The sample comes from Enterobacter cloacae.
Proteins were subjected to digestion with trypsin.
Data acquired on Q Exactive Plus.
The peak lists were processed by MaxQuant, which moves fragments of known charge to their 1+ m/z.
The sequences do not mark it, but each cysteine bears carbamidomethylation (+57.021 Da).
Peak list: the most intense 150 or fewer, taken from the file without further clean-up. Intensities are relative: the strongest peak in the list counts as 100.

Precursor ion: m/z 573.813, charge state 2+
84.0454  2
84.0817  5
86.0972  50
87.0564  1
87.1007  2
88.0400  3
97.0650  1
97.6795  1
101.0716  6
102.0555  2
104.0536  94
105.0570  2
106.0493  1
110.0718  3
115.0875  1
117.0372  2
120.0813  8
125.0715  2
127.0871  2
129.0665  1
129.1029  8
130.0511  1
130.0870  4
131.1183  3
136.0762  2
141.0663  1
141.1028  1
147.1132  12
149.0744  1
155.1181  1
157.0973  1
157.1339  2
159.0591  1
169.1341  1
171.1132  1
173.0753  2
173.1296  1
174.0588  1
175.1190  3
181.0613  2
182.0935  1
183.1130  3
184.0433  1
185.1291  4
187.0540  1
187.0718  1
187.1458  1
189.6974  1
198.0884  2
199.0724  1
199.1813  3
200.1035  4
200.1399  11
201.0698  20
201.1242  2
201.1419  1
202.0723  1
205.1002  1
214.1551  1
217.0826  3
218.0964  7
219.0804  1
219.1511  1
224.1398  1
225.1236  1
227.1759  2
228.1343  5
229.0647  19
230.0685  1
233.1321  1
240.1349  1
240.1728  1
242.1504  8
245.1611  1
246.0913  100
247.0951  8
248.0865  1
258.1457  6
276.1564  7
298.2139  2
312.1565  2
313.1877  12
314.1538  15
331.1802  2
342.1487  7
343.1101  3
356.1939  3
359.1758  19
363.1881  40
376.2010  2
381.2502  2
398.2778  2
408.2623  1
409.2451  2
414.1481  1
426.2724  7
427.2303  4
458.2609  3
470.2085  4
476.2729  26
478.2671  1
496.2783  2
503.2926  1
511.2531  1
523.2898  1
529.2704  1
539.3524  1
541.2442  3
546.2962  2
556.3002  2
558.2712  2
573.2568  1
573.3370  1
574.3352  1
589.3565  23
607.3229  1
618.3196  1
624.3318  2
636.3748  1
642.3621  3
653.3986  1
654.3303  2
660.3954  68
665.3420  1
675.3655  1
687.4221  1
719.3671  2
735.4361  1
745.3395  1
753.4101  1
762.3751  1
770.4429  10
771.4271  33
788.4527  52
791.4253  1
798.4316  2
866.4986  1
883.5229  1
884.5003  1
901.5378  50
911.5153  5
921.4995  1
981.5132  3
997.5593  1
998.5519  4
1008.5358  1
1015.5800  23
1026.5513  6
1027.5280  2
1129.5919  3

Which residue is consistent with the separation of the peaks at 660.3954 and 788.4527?
The peaks are 128.0573 apart, matching glutamine (Q) with residue mass 128.0586.

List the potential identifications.
- MNIQALLSEK - secure, 99%

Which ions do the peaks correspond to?
84.05 -> immonium E-18, 84.08 -> immonium K-17, 86.10 -> immonium L/I, 87.06 -> immonium N, 87.10 -> immonium L/I 13C, 101.07 -> immonium Q, 102.06 -> immonium E, 104.05 -> immonium M, 105.06 -> immonium M 13C, 129.10 -> y1-18, 130.09 -> y1-17, 147.11 -> y1, 157.13 -> AL-28 internal, 173.13 -> LS-28 internal, 183.11 -> LS-18 internal, 185.13 -> AL internal, 199.07 -> SE-18 internal, 199.18 -> LL-28 internal, 200.10 -> QA internal, 200.14 -> NI-28 internal, 201.12 -> LS internal, 201.14 -> NI-28 internal 13C, 214.16 -> IQ-28 internal, 217.08 -> SE internal, 218.10 -> a2, 227.18 -> LL internal, 228.13 -> NI internal, 229.06 -> b2-17, 230.07 -> b2-17 13C, 242.15 -> IQ internal, 246.09 -> b2, 247.10 -> b2 13C, 258.15 -> y2-18, 276.16 -> y2, 298.21 -> ALL internal, 313.19 -> IQA internal, 331.18 -> a3, 342.15 -> b3-17, 356.19 -> NIQ internal, 359.18 -> b3, 363.19 -> y3, 426.27 -> IQAL internal, 427.23 -> NIQA internal, 458.26 -> y4-18, 470.21 -> b4-17, 476.27 -> y4, 541.24 -> b5-17, 558.27 -> b5, 589.36 -> y5, 654.33 -> b6-17, 660.40 -> y6, 770.44 -> y7-18, 771.43 -> y7-17, 788.45 -> y7, 883.52 -> y8-18, 901.54 -> y8, 998.55 -> y9-17, 1015.58 -> y9